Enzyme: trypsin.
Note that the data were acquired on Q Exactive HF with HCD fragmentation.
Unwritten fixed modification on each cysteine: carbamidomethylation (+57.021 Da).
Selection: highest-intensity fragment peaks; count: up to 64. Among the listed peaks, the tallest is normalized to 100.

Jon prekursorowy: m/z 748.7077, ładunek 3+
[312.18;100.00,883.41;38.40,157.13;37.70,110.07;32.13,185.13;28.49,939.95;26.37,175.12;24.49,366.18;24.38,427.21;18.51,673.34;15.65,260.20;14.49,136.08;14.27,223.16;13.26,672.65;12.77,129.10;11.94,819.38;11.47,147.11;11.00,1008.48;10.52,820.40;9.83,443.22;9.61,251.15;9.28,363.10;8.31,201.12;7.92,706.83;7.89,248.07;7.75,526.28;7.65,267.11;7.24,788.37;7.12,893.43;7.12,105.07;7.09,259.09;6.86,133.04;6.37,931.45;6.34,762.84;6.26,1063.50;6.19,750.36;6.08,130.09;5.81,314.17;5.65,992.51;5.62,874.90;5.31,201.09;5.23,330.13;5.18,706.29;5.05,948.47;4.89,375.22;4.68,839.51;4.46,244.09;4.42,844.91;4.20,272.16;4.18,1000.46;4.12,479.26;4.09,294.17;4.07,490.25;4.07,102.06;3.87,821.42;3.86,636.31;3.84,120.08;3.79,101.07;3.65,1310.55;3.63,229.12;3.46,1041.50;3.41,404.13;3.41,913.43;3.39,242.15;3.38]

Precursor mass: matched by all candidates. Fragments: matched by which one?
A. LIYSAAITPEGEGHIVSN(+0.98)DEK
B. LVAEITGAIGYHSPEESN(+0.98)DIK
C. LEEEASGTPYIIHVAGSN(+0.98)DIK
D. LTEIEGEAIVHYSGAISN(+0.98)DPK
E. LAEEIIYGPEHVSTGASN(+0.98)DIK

Candidate E: LAEEIIYGPEHVSTGASN(+0.98)DIK. b and y ions that find a matching peak: 1 for A, 4 for B, 4 for C, 2 for D and 11 for E.

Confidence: 0.98
Ion assignments: Imm-E = 102.06 | Imm-H = 110.07 | y1-H2O = 129.10 | y1-NH3 = 130.09 | Imm-Y = 136.08 | y1 = 147.11 | a2 = 157.13 | b2 = 185.13 | y2 = 260.20 | b3 = 314.17 | internal AEE = 330.13 | internal EHV = 366.18 | y3 = 375.22 | b4 = 443.22 | y4 = 490.25 | y14^2 = 706.83 | y15^2 = 788.37 | y16^2 = 844.91 | y9 = 893.43